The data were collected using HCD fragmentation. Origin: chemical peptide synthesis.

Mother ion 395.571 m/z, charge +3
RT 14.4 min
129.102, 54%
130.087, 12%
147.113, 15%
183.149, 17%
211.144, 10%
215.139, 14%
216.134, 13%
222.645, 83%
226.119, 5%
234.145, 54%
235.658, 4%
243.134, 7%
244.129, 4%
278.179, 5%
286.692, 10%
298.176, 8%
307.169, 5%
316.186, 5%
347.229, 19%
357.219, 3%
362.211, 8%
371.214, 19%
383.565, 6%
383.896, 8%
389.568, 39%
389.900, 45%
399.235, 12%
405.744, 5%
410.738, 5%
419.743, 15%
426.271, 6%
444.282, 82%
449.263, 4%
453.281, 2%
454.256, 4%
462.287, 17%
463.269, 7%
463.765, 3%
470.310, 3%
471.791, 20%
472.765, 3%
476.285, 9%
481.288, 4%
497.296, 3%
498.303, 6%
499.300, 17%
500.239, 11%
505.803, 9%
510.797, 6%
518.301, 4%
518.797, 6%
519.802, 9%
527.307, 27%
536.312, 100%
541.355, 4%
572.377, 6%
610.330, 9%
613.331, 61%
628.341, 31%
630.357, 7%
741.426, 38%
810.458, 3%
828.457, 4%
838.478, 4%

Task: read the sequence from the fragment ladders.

In neutral form, the 3+ precursor at m/z 395.571 has a mass of 1183.691 Da.

Reading from the C-terminal end, the y series starts at water plus a proton (19.018):
y1 147.113: +128.095 = K
y2 234.145: +87.032 = S
y3 347.229: +113.084 = L/I
y4 444.282: +97.053 = P
y5 572.377: +128.095 = K
From the final y ion to the whole peptide (MH+): 612.32 = an unassigned stretch

The b series goes from the N-terminus, and its starting value is a proton (1.007):
b2 243.134: +242.127 = possibly E + L/I, or K + N
b3 399.235: +156.101 = R
b4 498.303: +99.068 = V
b5 613.331: +115.028 = D
b6 741.426: +128.095 = K
b7 838.478: +97.052 = P
Step from the last b ion to MH+ less water: 328.21 = an unassigned stretch

That gives [gap 242.127]RVDKPLSK; these steps do not settle the rest. L is written for L/I.

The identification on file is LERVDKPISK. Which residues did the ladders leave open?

The gap of 242.127 is LE, calculated 242.127.
Calculated mass 1183.692 Da; observed 1183.691 Da.

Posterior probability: 99%
Peak labels:
- y1, 147.113
- y2, 234.145
- y3, 347.229
- y4, 444.282
- y4++, 222.645
- y5, 572.377
- y5++, 286.692
- y8++, 471.791
- y9++, 536.312
- b2, 243.134
- b3, 399.235
- b4, 498.303
- b5, 613.331
- b5++, 307.169
- b6, 741.426
- b6++, 371.214
- b7, 838.478
- b7++, 419.743
- b8++, 476.285
- b9++, 519.802
- y1-H2O, 129.102
- y1-NH3, 130.087
- y2-H2O, 216.134
- y4-H2O, 426.271
- y5-NH3++, 278.179
- y9-H2O++, 527.307
- b6-H2O++, 362.211
- b7-H2O++, 410.738
- b9-H2O++, 510.797
- a2, 215.139
- a4, 470.310
- p-H2O+++, 389.568
- p-NH3+++, 389.900
- int PI-CO, 183.149
- int PI, 211.144
- int DK, 244.129
- int PIS, 298.176
- int RVDK, 499.300